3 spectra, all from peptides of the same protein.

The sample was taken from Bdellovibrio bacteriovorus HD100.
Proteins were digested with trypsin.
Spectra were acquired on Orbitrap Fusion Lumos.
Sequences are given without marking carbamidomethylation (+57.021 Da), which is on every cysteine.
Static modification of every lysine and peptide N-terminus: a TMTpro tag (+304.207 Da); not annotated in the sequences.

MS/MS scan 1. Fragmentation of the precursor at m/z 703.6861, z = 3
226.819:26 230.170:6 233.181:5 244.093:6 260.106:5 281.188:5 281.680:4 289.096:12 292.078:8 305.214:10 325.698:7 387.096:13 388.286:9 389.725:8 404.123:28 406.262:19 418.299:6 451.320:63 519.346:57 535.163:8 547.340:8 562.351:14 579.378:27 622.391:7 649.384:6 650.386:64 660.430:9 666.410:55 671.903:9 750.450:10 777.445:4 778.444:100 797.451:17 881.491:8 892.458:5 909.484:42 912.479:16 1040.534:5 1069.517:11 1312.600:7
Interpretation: TLMQMCQDMSQK
Confidence: near certain, 99%
Marked peaks:
m/z 244.093: QD internal
m/z 260.106: MQ internal
m/z 281.680: y2-NH3++
m/z 289.096: CQ internal
m/z 292.078: MC internal
m/z 305.214: cleaved tag
m/z 404.123: CQD internal
m/z 406.262: b1+
m/z 451.320: y1+
m/z 519.346: b2+
m/z 535.163: MCQD internal
m/z 562.351: y2-NH3+
m/z 579.378: y2+
m/z 622.391: a3+
m/z 649.384: y3-NH3+
m/z 650.386: b3+
m/z 666.410: y3+
m/z 750.450: a4+
m/z 778.444: b4+
m/z 797.451: y4+
m/z 881.491: a5+
m/z 892.458: b5-NH3+
m/z 909.484: b5+
m/z 912.479: y5+
m/z 1040.534: y6+
m/z 1069.517: b6+
m/z 1312.600: b8+

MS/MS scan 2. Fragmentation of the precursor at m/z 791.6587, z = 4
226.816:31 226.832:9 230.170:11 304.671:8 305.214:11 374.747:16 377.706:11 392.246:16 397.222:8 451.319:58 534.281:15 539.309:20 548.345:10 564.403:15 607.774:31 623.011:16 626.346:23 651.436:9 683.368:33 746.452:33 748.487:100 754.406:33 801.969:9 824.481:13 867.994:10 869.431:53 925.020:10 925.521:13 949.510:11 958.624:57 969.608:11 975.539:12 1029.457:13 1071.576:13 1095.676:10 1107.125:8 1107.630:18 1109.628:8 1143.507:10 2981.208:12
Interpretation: SFSGADCNATNNEPIWHPIPSIK
Confidence: near certain, 99%
Marked peaks:
m/z 305.214: cleaved tag
m/z 374.747: y4++
m/z 392.246: b1+
m/z 397.222: PIW internal
m/z 451.319: y1+
m/z 534.281: PIWH internal
m/z 539.309: b2+
m/z 548.345: y7++
m/z 564.403: y2+
m/z 626.346: b3+
m/z 651.436: y3+
m/z 683.368: b4+
m/z 746.452: y10++
m/z 748.487: y4+
m/z 754.406: b5+
m/z 801.969: y11-H2O++
m/z 867.994: y12++
m/z 869.431: b6+
m/z 925.020: y13++
m/z 925.521: y13++ 13C
m/z 958.624: y6+
m/z 975.539: y14++
m/z 1029.457: b7+
m/z 1095.676: y7+
m/z 1143.507: b8+

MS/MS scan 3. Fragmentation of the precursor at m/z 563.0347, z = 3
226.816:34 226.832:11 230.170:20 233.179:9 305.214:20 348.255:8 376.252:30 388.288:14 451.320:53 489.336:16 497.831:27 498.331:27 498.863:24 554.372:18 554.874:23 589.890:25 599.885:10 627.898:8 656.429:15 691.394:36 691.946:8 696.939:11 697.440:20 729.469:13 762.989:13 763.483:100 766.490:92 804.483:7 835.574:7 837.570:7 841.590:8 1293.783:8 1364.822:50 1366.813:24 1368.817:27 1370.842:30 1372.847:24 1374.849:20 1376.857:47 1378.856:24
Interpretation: AISDLKK
Confidence: near certain, 98%
Marked peaks:
m/z 305.214: cleaved tag
m/z 348.255: a1+
m/z 376.252: b1+
m/z 451.320: y1+
m/z 489.336: b2+
m/z 498.863: y3++
m/z 599.885: y5++
m/z 656.429: y6++
m/z 691.394: b4+
m/z 804.483: b5+

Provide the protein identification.
Uncharacterized protein (Bd2212, Q6ML11).

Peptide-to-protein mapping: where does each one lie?
TLMQMCQDMSQK (376-387), AISDLKK (610-616), SFSGADCNATNNEPIWHPIPSIK (913-935).

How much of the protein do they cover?
The covered part amounts to 42 of 995 residues (4%).